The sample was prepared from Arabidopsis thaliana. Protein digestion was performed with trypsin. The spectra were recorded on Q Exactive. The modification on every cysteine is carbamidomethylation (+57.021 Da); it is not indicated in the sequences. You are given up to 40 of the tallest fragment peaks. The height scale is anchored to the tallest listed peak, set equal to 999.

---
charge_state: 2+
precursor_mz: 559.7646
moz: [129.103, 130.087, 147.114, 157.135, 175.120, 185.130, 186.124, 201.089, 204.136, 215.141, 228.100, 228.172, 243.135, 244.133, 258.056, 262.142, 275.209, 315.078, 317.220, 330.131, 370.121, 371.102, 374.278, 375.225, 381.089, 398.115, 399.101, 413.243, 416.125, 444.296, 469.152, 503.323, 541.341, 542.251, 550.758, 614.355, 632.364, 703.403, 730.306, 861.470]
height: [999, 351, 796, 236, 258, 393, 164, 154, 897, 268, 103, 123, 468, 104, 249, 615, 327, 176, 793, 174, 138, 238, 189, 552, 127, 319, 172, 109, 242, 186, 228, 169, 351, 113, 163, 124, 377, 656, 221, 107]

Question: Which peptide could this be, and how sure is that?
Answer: CN[Ammonia-loss]GTAEEVKK - highly likely, 90%

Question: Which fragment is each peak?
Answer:
  129.103 y1-H2O
  147.114 y1
  703.403 y6
  632.364 y5
  130.087 y1-NH3
  275.209 y2
  398.115 b4-H2O
  258.056 b2
  416.125 b4
  469.152 b5-H2O
  374.278 y3
  315.078 b3
  330.131 int. AEE
  399.101 b4-NH3
  503.323 y4
  550.758 prec-H2O 2+
  614.355 y5-H2O
  861.470 y8

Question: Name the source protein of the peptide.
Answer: Triosephosphate isomerase, cytosolic (CTIMC, P48491), residues 13 to 22.

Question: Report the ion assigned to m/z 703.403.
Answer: m/z 703.403 is assigned as y6, that is, the last 6 residues (AEEVKK), charge 1+.